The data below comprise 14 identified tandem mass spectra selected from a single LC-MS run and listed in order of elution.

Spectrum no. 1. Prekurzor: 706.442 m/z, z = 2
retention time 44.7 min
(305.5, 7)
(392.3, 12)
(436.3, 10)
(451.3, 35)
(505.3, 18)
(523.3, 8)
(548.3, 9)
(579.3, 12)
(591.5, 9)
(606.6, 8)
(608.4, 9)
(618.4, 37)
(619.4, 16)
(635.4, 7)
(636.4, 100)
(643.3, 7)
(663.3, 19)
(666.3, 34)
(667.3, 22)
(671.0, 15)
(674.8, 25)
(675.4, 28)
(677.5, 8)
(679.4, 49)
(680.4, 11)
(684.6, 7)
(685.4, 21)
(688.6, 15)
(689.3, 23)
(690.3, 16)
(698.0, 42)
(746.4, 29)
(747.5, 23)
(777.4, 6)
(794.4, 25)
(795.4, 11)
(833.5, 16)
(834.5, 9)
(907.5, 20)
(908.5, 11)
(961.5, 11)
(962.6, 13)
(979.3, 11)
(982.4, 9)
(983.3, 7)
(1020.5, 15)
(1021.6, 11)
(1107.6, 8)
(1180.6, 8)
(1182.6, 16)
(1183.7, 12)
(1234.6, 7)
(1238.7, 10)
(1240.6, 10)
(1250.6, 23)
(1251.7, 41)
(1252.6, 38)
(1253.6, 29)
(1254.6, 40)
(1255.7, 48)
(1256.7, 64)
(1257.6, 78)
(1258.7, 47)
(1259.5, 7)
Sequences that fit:
1) (tmtpro)-SLLQSQK(tmtpro), very strong, 99%
Formula: C50[13C]14H112N12[15N]4O18
Ions assigned:
b3 618.4
y1 451.3
y3 666.3
b4 746.4
y4 794.4
y5 907.5
b2 505.3
b3 13C 619.4
b5 833.5
y6 1020.5
y2 579.3
b1 392.3
b6 961.5
y6 13C 1021.6
y5 13C 908.5
y4 13C 795.4
b5 13C 834.5
y4-NH3 777.4

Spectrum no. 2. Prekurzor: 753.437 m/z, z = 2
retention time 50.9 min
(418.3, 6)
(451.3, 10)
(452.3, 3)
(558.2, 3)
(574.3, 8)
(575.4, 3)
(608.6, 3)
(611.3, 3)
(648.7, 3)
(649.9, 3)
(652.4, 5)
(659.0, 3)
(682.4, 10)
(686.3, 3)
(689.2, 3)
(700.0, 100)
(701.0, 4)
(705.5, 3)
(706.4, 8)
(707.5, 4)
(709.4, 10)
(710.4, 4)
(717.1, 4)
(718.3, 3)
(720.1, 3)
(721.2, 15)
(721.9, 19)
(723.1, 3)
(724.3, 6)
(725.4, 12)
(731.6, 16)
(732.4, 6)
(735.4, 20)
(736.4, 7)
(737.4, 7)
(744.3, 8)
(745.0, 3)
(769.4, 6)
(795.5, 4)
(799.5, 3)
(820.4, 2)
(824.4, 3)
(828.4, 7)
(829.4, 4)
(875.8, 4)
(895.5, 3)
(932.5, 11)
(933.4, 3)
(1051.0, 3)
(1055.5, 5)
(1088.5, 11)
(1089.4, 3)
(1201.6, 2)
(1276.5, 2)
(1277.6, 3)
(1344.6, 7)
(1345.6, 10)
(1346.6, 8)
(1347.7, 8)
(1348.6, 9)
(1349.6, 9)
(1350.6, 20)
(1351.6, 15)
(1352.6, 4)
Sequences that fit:
1) (tmtpro)-LGVYSAC(cam)K(tmtpro), strong, 90%
Formula: C55[13C]14H114N12[15N]4O18S
Ions assigned:
y5 932.5
y7 1088.5
a4 709.4
y1 451.3
y3 682.4
b3 574.3
b4 737.4
b1 418.3
y4 769.4
b7 1055.5
y7 13C 1089.4
y2 611.3
b5 824.4
y5 13C 933.4
b6 895.5
y1 13C 452.3
b3 13C 575.4

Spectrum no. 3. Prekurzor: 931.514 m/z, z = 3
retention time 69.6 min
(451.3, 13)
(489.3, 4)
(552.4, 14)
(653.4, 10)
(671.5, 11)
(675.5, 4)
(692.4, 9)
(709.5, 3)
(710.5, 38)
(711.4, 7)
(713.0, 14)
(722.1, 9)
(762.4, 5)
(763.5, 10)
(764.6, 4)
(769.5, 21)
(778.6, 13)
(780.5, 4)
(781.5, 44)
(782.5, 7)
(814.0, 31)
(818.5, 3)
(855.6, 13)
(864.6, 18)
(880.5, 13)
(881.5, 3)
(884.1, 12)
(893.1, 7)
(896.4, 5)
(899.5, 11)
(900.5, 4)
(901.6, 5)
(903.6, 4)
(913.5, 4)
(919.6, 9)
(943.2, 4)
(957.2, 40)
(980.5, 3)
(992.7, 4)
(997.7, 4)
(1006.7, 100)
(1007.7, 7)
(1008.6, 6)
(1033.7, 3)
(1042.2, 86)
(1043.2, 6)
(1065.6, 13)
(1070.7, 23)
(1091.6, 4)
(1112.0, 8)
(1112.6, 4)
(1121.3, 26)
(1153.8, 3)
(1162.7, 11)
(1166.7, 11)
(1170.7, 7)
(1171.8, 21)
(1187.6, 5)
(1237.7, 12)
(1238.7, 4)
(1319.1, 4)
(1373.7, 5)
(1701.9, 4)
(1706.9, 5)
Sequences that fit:
1) (tmtpro)-C(cam)LAIHPDMVTIATGQVAGTTK(tmtpro), very strong, 99%
Formula: C109[13C]14H208N28[15N]4O36S2
Ions assigned:
b16(2+) 1006.7
b17(2+) 1042.2
y5 781.5
b15(2+) 957.2
y4 710.5
b12(2+) 814.0
b19(2+) 1121.3
b18(2+) 1070.7
b11-H2O(2+) 769.5
b20(2+) 1171.8
b13(2+) 864.6
b10-H2O(2+) 713.0
y2 552.4
y1 451.3
y8 1065.6
y6 880.5
b13-H2O(2+) 855.6
b11(2+) 778.6
b14-H2O(2+) 884.1
y10 1237.7
y9 1166.7
b20-H2O(2+) 1162.7
b9(2+) 671.5
b5 899.5
y5-H2O 763.5
y3 653.4
y4-H2O 692.4
b10(2+) 722.1
b14(2+) 893.1
y5 13C 782.5
y4 13C 711.4
b4 762.4
b16-H2O(2+) 997.7
y5-H2O 13C 764.6
b5 13C 900.5
y10 13C 1238.7

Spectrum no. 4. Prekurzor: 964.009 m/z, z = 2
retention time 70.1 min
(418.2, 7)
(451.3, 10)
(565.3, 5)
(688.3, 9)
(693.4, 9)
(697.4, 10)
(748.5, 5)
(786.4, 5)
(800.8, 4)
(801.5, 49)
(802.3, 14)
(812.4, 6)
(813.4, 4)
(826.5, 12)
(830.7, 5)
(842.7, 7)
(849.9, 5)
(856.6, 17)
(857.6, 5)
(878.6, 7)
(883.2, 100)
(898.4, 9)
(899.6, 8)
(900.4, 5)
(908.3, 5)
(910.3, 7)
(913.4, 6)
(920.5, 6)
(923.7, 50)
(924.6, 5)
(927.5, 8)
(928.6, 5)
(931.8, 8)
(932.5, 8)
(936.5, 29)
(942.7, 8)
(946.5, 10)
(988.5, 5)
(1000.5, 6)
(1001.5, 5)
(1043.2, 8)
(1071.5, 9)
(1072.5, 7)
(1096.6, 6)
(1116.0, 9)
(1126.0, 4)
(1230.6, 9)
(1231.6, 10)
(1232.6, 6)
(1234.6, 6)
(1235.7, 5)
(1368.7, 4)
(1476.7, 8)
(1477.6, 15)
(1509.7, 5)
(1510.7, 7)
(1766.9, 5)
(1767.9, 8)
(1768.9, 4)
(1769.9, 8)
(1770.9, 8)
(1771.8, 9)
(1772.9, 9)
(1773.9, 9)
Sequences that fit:
1) (tmtpro)-LFQYASTDMDK(tmtpro), very strong, 99%
Formula: C74[13C]14H137N15[15N]4O26S
Ions assigned:
b4 856.6
y3 697.4
y1 451.3
b8 1230.6
b3 693.4
y7 1071.5
b10 1476.7
b5 927.5
b1 418.2
y7 13C 1072.5
y6 1000.5
y8 1234.6
y4 812.4
y5 913.4
b2 565.3
y8 13C 1235.7
b5 13C 928.6
b4 13C 857.6
y6 13C 1001.5
y10 1509.7

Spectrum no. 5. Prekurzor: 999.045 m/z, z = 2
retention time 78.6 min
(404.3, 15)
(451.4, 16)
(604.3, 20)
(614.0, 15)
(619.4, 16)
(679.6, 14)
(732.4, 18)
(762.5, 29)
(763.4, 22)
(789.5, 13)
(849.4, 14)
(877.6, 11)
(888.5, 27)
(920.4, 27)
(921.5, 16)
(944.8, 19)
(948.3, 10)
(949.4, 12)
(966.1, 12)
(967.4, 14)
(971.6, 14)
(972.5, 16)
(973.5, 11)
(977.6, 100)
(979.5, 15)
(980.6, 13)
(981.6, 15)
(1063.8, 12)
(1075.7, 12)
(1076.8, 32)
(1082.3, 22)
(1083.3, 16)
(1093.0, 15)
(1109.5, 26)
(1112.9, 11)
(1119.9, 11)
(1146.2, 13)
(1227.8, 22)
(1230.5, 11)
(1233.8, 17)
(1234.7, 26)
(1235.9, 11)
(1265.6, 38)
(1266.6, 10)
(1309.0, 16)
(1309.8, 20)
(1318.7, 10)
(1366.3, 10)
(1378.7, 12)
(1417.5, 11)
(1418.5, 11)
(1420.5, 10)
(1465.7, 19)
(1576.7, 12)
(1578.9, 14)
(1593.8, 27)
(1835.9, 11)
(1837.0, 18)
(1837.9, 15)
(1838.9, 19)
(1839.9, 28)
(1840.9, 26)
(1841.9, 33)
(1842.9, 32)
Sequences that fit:
1) (tmtpro)-VQSLGVLFC(cam)QGEVTR, very strong, 99%
Formula: C81[13C]7H146N22[15N]2O26S
Ions assigned:
y11 1265.6
b6 888.5
y14 1593.8
y9 1109.5
y13 1465.7
b4 732.4
b3 619.4
b1 404.3
y7 849.4
b5 789.5
y14-NH3 1576.7
y12 1378.7
y11 13C 1266.6

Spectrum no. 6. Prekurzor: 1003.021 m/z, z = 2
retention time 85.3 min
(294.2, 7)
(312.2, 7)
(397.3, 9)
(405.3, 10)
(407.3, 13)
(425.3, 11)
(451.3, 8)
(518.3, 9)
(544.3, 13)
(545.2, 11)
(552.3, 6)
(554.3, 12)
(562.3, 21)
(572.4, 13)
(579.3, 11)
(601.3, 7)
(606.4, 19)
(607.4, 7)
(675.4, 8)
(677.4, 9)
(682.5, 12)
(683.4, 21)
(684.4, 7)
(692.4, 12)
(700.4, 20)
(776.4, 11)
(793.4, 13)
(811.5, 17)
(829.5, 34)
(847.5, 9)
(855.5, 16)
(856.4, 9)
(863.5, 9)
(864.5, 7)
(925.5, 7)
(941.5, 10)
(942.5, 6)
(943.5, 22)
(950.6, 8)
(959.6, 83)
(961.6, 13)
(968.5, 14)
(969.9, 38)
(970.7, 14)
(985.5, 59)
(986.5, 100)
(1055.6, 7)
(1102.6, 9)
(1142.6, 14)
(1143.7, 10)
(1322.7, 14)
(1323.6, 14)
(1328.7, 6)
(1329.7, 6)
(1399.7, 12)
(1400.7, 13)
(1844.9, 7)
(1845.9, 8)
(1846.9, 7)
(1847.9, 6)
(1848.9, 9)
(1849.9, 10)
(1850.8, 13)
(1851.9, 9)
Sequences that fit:
1) (tmtpro)-WDAWSSLGDMTK(tmtpro), very strong, 99%
Formula: C78[13C]14H139N17[15N]4O26S
Ions assigned:
y3 683.4
y10(2+) 700.4
b2 606.4
y5 855.5
y6 968.5
b9 1322.7
b9 13C 1323.6
y8 1142.6
y10 13C 1400.7
y10 1399.7
y8 13C 1143.7
b4 863.5
y5 13C 856.4
b3 677.4
y1 451.3
b5 or y6-H2O 950.6
y3 13C 684.4
b4 13C 864.5
b2 13C 607.4
y7 1055.6
y2 552.3
y9 13C 1329.7
y9 1328.7

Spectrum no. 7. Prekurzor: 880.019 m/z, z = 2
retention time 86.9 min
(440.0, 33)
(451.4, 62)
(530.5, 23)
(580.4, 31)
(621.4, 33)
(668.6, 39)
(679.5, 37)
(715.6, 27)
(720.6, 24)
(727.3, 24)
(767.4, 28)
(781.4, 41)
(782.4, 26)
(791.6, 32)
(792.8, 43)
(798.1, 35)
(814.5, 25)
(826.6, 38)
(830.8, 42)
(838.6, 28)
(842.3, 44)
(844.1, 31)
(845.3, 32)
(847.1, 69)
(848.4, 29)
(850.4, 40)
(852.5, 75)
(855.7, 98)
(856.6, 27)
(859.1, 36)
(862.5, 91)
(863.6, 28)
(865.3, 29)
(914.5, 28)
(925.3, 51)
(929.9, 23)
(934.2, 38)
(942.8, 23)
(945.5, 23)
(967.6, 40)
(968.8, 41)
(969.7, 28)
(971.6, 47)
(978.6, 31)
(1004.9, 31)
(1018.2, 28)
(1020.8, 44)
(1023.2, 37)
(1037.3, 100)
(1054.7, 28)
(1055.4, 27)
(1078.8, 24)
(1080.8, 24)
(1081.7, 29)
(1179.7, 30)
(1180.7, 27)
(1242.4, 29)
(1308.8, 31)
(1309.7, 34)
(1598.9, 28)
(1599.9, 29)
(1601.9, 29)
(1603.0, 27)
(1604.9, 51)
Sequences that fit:
1) (tmtpro)-FSELWIVEK(tmtpro), strong, 90%
Formula: C72[13C]14H133N13[15N]4O21
Ions assigned:
y1 451.4
b4 781.4
b5 967.6
y3 679.5
b8 1308.8
y2 580.4
y5 978.6
b7 1179.7
b7 13C 1180.7
b4 13C 782.4
b6 1080.8

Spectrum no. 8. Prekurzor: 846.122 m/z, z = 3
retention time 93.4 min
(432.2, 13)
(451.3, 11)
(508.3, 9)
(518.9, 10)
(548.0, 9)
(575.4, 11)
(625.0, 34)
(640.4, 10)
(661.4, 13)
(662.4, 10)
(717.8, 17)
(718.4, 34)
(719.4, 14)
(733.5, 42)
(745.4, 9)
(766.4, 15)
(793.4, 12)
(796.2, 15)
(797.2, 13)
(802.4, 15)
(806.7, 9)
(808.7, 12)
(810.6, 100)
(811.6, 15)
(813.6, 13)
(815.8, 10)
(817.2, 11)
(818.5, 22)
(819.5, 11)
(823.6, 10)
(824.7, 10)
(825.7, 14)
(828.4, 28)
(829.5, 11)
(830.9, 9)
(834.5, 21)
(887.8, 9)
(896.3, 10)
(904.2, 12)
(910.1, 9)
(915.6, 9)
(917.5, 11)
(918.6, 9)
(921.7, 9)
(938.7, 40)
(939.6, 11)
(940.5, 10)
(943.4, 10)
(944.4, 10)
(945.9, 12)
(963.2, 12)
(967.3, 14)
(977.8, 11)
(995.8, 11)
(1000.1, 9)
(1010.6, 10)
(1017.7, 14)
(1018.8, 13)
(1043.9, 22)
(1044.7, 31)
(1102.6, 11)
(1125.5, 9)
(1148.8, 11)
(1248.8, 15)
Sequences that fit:
1) (tmtpro)-TYAPALDLVWNAAQGGTAGSLR, strong, 90%
Formula: C107[13C]7H179N29[15N]2O34
Ions assigned:
b12(2+) 810.6
b15(2+) 938.7
y8 718.4
b9(2+) 625.0
b9 1248.8
b17(2+) 1017.7
b16(2+) 967.3
y4 432.2
y7 661.4
y16(2+) or b5 808.7
y10 917.5
y12 1102.6
b3 640.4
b14(2+) 910.1
b6 921.7

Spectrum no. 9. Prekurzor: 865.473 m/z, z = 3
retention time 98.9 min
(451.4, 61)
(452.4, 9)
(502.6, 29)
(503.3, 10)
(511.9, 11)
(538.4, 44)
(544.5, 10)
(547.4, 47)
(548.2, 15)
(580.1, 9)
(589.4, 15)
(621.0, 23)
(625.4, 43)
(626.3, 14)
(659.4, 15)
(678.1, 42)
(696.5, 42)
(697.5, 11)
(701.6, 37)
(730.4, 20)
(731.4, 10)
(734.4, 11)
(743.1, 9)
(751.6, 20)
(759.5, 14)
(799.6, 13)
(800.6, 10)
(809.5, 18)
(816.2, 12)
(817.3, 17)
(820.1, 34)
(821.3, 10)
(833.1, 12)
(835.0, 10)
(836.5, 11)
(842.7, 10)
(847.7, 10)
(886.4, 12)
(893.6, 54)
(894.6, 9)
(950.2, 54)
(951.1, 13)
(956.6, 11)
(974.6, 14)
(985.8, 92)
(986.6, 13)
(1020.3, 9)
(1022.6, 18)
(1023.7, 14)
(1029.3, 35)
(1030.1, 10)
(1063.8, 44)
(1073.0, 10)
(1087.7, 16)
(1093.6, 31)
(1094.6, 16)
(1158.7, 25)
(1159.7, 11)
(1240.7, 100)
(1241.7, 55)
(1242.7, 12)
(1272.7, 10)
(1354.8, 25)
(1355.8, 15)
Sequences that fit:
1) (tmtpro)-TSTLESVAFPDWFIASSK(tmtpro), very strong, 99%
Formula: C108[13C]14H186N22[15N]4O35
Ions assigned:
b9 1240.7
b15(2+) 985.8
y1 451.4
b9 13C 1241.7
b14(2+) 950.2
b13(2+) 893.6
b17-H2O(2+) 1063.8
y2 538.4
y3 625.4
y9(2+) 678.1
y4 696.5
b16(2+) 1029.3
b12(2+) 820.1
b8 1093.6
y9 1354.8
b9(2+) 621.0
y10(2+) 751.6
y5 809.5
b7 1022.6
b8 13C 1094.6
y9 13C 1355.8
b7 13C 1023.7
y3 13C 626.3
y6 956.6
b5 or y12(2+) 836.5
y4 13C 697.5
y1 13C 452.4

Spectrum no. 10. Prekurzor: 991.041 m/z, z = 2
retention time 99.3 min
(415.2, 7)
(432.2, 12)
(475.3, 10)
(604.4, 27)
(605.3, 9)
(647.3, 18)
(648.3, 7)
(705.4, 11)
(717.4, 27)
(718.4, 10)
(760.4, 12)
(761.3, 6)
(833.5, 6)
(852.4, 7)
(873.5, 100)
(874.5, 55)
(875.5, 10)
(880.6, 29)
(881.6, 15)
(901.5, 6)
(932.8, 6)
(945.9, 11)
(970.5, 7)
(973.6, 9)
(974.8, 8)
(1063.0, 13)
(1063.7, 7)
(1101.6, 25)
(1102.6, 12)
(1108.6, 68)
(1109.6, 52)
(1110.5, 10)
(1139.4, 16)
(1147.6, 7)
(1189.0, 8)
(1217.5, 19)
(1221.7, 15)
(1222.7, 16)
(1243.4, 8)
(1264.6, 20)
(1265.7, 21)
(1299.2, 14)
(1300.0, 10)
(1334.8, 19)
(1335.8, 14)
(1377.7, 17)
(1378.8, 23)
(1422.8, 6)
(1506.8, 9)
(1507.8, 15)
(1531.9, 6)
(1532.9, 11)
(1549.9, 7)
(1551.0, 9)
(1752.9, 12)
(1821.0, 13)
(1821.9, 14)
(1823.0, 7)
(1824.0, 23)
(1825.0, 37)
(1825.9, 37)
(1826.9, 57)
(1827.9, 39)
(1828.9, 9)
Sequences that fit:
1) (tmtpro)-GLELYLDLLSQPC(cam)R, very strong, 99%
Formula: C82[13C]7H146N20[15N]2O26S
Ions assigned:
y7 873.5
b7 1108.6
y7 13C 874.5
b7 13C 1109.6
b5 880.6
b3 604.4
b4 717.4
y9 1101.6
y10 1264.6
b9 1334.8
y5 647.3
y11 1377.7
b8 1221.7
b5 13C 881.6
b9 13C 1335.8
y9 13C 1102.6
y6 760.4
y3 432.2
b11-NH3 1532.9
b2 475.3
b4 13C 718.4
b3 13C 605.3
y12 1506.8
y3-NH3 415.2
y8-H2O 970.5
b11 1549.9
y5 13C 648.3
b11-H2O 1531.9
y6 13C 761.3

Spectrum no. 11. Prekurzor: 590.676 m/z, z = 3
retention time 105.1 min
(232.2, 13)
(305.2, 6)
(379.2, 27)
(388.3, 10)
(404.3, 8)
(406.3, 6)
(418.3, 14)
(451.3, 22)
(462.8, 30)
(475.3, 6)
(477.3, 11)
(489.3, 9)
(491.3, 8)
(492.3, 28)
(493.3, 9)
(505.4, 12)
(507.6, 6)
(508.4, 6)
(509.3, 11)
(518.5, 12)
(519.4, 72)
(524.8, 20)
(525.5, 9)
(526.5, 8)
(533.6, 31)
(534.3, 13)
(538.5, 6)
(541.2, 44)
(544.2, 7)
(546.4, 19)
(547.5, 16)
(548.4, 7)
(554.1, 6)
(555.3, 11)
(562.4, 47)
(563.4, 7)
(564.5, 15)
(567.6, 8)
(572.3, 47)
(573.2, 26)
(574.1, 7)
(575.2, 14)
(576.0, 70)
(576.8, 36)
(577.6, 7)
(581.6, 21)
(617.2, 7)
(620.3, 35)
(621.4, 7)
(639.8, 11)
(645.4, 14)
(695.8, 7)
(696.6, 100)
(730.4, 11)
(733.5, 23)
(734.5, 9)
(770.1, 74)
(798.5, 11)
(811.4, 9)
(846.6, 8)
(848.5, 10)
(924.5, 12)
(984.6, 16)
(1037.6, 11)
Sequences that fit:
1) (tmtpro)-ETEFLLIQIFGR, strong, 90%
Formula: C77[13C]7H133N17[15N]2O22
Ions assigned:
b9(2+) 696.6
b10(2+) 770.1
b6(2+) 519.4
b7(2+) 576.0
y5 620.3
b5(2+) 462.8
y4 492.3
y3 379.2
y6 733.5
y2 232.2
b5 924.5
b6 1037.6
b8(2+) 639.8
b11(2+) 798.5
y6 13C 734.5
y4 13C 493.3
b4 811.4
y7 846.6
y5 13C 621.4
y4-NH3 475.3
y9(2+) 554.1

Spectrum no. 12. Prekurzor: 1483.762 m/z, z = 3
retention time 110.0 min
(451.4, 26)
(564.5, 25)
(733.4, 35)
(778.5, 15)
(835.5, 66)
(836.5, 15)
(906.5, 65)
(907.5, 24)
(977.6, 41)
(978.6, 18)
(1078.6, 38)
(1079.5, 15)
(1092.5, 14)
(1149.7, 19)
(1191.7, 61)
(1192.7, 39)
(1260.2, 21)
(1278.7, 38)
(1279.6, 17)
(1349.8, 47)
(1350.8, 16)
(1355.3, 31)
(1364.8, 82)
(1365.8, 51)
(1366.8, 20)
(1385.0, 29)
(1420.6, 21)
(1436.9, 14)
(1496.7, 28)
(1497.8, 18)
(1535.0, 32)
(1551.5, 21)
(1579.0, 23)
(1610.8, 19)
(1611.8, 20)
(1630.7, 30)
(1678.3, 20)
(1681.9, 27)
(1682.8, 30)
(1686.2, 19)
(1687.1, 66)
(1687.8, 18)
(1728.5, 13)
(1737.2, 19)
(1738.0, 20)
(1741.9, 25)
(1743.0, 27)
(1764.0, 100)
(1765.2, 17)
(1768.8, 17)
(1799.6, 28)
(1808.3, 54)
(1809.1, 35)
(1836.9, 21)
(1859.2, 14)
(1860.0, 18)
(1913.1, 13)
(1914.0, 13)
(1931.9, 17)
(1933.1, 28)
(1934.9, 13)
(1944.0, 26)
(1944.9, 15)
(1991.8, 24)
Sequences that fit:
1) (tmtpro)-ATQQPFDVSAFNASYSDSGLFGIYTISQATAAGDVIK(tmtpro), very strong, 99%
Formula: C188[13C]14H308N44[15N]4O64
Ions assigned:
y11 1364.8
y5 835.5
y6 906.5
b8 1191.7
b32(2+) 1808.3
y11 13C 1365.8
b10 1349.8
y7 977.6
b8 13C 1192.7
b9 1278.7
y8 1078.6
b4 733.4
b13 13C 1682.8
y24(2+) 1385.0
b11 1496.7
y14 13C 1743.0
b13 1681.9
y1 451.4
y14 1741.9
y2 564.5
y6 13C 907.5
y13 1579.0
y25(2+) 1420.6
b12 13C 1611.8
b29(2+) 1686.2
y31(2+) or b30(2+) 1737.2
y9 1149.7
b12 1610.8
b11 13C 1497.8
y7 13C 978.6
b15 1931.9
b14 1768.8
b9 13C 1279.6
b10 13C 1350.8
y8 13C 1079.5
y5 13C 836.5
y4 778.5
y33(2+) 1859.2
b7 1092.5

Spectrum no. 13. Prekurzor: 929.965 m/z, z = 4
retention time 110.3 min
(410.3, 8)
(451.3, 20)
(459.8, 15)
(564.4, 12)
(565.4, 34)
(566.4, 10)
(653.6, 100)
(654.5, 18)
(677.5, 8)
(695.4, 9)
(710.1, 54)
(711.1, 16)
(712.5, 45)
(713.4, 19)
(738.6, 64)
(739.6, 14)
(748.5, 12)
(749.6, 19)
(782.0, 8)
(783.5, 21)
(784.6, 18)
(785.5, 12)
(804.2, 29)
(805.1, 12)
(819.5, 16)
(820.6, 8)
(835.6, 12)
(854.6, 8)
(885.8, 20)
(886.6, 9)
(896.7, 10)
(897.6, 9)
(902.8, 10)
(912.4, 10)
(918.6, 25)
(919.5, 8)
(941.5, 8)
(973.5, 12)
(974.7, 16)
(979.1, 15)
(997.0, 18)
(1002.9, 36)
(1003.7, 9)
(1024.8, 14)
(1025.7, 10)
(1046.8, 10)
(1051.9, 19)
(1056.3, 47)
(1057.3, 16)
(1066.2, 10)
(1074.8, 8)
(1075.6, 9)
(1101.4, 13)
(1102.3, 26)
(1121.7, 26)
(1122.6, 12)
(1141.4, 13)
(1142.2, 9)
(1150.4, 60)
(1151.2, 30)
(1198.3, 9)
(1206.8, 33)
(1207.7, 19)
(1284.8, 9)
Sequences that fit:
1) (tmtpro)-STALAAVC(cam)QVIGMYDYTAQNDDELAFNK(tmtpro), very strong, 99%
Formula: C150[13C]14H256N36[15N]4O53S2
Ions assigned:
b10(2+) 653.6
b12(2+) 738.6
y17(2+) 1150.4
b11(2+) 710.1
y15(2+) 1056.3
y3 712.5
y2 565.4
y18(2+) 1206.8
y16(2+) 1121.7
b7 918.6
y4 783.5
b14(2+) 885.8
y1 451.3
y10(2+) 749.6
y3 13C 713.4
y14(2+) 974.7
b6 819.5
b16(2+) 1024.8
y12(2+) 835.6
b5 748.5
b3 564.4
b17-H2O(2+) 1066.2
y2 13C 566.4
y5 896.7
y3-NH3 695.4
b7 13C 919.5
b6 13C 820.6
b4 677.5

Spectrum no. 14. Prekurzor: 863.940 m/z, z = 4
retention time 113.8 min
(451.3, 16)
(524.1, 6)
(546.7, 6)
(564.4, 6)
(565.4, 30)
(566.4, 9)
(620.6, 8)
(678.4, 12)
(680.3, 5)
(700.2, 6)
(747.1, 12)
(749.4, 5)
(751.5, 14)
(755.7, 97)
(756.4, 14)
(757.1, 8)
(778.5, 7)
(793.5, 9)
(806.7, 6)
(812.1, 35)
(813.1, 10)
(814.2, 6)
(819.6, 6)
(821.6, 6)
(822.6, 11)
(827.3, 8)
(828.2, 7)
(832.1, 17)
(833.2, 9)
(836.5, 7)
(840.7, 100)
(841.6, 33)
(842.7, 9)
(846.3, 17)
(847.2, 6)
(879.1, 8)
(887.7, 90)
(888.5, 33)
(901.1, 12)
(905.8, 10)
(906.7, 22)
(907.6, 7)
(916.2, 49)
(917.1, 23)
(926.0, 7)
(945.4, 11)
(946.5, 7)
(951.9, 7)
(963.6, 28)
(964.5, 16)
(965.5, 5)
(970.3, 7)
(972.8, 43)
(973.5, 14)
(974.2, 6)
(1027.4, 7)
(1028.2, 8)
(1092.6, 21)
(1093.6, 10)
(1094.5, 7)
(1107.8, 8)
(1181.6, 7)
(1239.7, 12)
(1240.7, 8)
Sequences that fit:
1) (tmtpro)-MLSDLVEFC(cam)DQMGLPVDFSSAGALNK(tmtpro), very strong, 99%
Formula: C139[13C]14H244N32[15N]4O47S3
Ions assigned:
y14(2+) 840.7
y12(2+) 755.7
b12(2+) 887.7
b13(2+) 916.2
b14(2+) 972.8
y13(2+) 812.1
y2 565.4
b6 963.6
b7 1092.6
b6 13C 964.5
y1 451.3
b4 751.5
b8 1239.7
y3 678.4
b7 13C 1093.6
y2 13C 566.4
b8 13C 1240.7
y16(2+) 970.3
a5 836.5

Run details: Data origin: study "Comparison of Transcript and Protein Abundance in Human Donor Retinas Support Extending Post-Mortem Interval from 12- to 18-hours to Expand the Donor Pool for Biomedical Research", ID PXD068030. The sample comes from Homo sapiens. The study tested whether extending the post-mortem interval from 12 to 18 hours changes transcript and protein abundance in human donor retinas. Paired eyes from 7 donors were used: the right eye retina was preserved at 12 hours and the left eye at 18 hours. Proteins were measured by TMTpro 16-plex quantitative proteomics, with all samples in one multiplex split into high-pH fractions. Proteolysis was carried out with trypsin. Note that the data were acquired on Orbitrap Eclipse with CID fragmentation. Expect fragment mass errors of up to 0.5 m/z.